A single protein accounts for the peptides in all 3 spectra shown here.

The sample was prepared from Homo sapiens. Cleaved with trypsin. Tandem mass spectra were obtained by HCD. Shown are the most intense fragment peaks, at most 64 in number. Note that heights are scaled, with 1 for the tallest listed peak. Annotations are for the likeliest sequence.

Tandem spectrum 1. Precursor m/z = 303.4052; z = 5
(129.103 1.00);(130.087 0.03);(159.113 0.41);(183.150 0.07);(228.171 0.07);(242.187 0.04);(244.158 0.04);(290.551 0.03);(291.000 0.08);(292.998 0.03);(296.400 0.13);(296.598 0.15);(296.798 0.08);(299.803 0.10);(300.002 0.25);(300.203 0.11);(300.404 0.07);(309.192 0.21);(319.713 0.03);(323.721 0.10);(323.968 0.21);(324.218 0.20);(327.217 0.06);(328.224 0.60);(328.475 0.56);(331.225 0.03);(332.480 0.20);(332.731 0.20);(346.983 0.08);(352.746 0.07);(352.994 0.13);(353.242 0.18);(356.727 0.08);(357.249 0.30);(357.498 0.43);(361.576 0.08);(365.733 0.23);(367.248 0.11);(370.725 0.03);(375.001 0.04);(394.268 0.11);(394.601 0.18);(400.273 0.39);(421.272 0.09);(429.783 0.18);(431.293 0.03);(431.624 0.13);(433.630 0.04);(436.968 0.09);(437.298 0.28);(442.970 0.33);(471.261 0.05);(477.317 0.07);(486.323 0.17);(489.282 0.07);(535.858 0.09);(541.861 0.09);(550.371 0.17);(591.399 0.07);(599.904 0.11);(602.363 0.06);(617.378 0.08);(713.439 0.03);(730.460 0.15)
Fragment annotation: 617.378 -> y5; 309.192 -> y5²⁺; 730.460 -> y6; 365.733 -> y6²⁺; 244.158 -> y6³⁺; 429.783 -> y7²⁺; 486.323 -> y8²⁺; 550.371 -> y9²⁺; 367.248 -> y9³⁺; 599.904 -> y10²⁺; 400.273 -> y10³⁺; 442.970 -> y11³⁺; 129.103 -> y1-H2O; 130.087 -> y1-NH3; 713.439 -> y6-NH3; 356.727 -> y6-H2O²⁺; 421.272 -> y7-NH3²⁺; 477.317 -> y8-H2O²⁺; 541.861 -> y9-NH3²⁺; 591.399 -> y10-NH3²⁺; 319.713 -> b6-NH3²⁺; 159.113 -> a2; 299.803 -> parent-H2O⁵⁺; 300.002 -> parent-NH3⁵⁺; 228.171 -> int(VK); 242.187 -> int(KI); 327.217 -> int(LGR); 300.203 -> parent-NH3⁵⁺ 13C; 300.404 -> parent-NH3⁵⁺ 13C2
Candidates:
1. SVKVKIKLGRKEK [99%]

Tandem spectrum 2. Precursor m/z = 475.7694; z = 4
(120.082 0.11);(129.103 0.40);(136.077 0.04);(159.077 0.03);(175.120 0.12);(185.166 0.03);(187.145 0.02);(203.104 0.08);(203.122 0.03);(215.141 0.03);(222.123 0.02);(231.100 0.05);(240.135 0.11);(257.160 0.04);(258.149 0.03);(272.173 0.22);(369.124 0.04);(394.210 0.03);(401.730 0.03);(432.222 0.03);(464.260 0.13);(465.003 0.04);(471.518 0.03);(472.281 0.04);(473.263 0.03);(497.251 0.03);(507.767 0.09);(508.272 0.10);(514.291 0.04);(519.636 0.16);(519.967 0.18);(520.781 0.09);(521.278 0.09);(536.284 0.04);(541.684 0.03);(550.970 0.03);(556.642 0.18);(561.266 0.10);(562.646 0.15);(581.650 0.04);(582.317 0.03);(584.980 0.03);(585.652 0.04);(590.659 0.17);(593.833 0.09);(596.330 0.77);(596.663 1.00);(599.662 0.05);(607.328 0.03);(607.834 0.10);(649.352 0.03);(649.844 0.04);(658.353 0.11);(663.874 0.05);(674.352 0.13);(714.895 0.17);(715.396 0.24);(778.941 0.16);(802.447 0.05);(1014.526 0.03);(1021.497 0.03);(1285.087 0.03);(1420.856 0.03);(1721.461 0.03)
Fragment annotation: 175.120 -> y1; 432.222 -> y3; 561.266 -> y4; 674.352 -> y5; 802.447 -> y6; 401.730 -> y6²⁺; 593.833 -> y9²⁺; 658.353 -> y10²⁺; 714.895 -> y11²⁺; 778.941 -> y12²⁺; 519.636 -> y12³⁺; 562.646 -> y13³⁺; 596.330 -> y14³⁺; 215.141 -> b2; 472.281 -> b4; 520.781 -> y8-H2O²⁺; 521.278 -> y8-NH3²⁺; 649.352 -> y10-H2O²⁺; 649.844 -> y10-NH3²⁺; 187.145 -> a2; 471.518 -> parent-NH3⁴⁺; 519.967 -> y12³⁺ 13C; 596.663 -> y14³⁺ 13C; 715.396 -> y11²⁺ 13C
Candidates:
1. ITEKLEKQQKIEQER [99%]

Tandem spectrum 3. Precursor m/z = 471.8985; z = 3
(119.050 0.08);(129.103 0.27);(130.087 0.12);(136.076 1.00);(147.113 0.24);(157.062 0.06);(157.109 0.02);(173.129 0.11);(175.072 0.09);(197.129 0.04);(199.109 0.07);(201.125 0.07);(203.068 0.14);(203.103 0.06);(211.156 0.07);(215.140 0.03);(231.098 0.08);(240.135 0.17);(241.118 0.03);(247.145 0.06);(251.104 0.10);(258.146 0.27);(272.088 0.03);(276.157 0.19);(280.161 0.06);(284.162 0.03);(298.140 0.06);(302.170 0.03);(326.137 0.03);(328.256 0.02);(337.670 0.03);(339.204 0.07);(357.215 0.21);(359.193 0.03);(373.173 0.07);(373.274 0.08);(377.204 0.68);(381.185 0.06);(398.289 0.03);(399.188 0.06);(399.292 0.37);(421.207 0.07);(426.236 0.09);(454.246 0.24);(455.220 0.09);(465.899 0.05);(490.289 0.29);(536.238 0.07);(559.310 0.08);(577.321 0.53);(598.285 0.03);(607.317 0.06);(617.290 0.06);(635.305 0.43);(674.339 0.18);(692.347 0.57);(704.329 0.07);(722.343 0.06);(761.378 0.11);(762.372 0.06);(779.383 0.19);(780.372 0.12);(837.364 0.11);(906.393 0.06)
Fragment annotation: 147.113 -> y1; 276.157 -> y2; 377.204 -> y3; 490.289 -> y4; 577.321 -> y5; 692.347 -> y6; 779.383 -> y7; 258.146 -> b2; 357.215 -> b3; 635.305 -> b5; 722.343 -> b6; 837.364 -> b7; 129.103 -> y1-H2O; 130.087 -> y1-NH3; 359.193 -> y3-H2O; 559.310 -> y5-H2O; 280.161 -> y5-H2O²⁺; 674.339 -> y6-H2O; 337.670 -> y6-H2O²⁺; 381.185 -> y7-H2O²⁺; 240.135 -> b2-H2O; 241.118 -> b2-NH3; 339.204 -> b3-H2O; 617.290 -> b5-H2O; 704.329 -> b6-H2O; 906.393 -> b8-H2O; 465.899 -> parent-H2O³⁺; 173.129 -> int(SL-CO); 175.072 -> int(SD-CO); 197.129 -> int(LT-H2O); 201.125 -> int(SL); 203.068 -> int(SD); 203.103 -> int(TE-CO); 215.140 -> int(LT); 231.098 -> int(TE); 251.104 -> int(YS); 284.162 -> int(SLT-H2O); 302.170 -> int(SLT); 136.076 -> imm Y
Candidates:
1. KEVDYSDSLTEK [99%]

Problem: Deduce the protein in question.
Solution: SWI/SNF-related matrix-associated actin-dependent regulator of chromatin subfamily A member 4 (SMARCA4, P51532).